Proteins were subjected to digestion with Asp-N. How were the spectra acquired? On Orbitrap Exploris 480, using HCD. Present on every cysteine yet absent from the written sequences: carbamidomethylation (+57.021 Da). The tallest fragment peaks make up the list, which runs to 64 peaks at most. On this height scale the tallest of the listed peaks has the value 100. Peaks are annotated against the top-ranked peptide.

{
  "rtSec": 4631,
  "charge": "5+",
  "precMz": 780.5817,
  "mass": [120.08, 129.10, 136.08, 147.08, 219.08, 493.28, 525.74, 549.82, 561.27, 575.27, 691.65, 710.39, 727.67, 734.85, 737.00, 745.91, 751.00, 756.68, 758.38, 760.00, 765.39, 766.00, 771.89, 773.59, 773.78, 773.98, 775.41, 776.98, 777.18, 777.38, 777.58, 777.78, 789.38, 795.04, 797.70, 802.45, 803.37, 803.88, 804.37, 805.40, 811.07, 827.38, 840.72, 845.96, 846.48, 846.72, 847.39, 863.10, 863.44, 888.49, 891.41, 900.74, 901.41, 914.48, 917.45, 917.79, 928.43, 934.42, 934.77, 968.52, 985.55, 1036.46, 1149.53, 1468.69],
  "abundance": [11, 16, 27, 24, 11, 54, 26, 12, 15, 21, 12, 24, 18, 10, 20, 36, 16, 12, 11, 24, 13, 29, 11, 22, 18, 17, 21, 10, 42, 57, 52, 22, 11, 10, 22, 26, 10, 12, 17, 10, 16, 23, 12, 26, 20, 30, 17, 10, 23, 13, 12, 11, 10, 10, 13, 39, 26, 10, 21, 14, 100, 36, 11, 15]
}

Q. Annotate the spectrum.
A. y1+ +Q 147.08 | y6+ 775.41 | y7+ +L 888.49 | y8+ +P 985.55 | y8++ 493.28 | y9++ +L 549.82 | y12++ +GYT 710.39 | y13++ +A 745.91 | y14++ +L 802.45 | y15++ +S 845.96 | y16++ +H 914.48 | y20+++ 765.39 | y21+++ +H 811.07 | y23+++ +GV 863.10 | y24+++ +Y 917.45 | b8++ 525.74 | b9+ +V 1149.53 | b9++ 575.27 | b12+ +YGV 1468.69 | b12++ 734.85 | b13++ +H 803.37 | b17++ 1036.46 | b18+++ +H 737.00 | b19+++ +S 766.00 | b21+++ +LA 827.38 | b23+++ +GY 900.74 | b24+++ +T 934.42 | y6-NH3+ 758.38 | y8-NH3+ 968.52 | a2+ 219.08 | precursor-H2O^5 776.98 | precursor-NH3^5 777.18 | immonium F 120.08 | immonium Y 136.08 | precursor-NH3^5 13C 777.38 | precursor-NH3^5 13C2 777.58 | precursor-NH3^5 13C3 777.78 | y24+++ 13C 917.79

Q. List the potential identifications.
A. DMFRKNEEVYGVHSTYDHSLAGYTLPLQRKDTQ
Assignment confidence: 99%
Also possible: none found

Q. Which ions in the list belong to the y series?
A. y1, y6, y7, y8, y9, y12, y13, y14, y15, y16, y20, y21, y23 and y24.

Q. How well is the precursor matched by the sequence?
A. The theoretical m/z is 780.5822, which gives an error of -0.6 ppm.

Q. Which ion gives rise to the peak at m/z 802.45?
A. The signal at m/z 802.45 corresponds to y14++, namely the last 14 residues (LAGYTLPLQRKDTQ), charge 2+.

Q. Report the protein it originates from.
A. Ataxin-2-like protein (LOC113495904, A0A7E5VQT9), residues 181 to 213.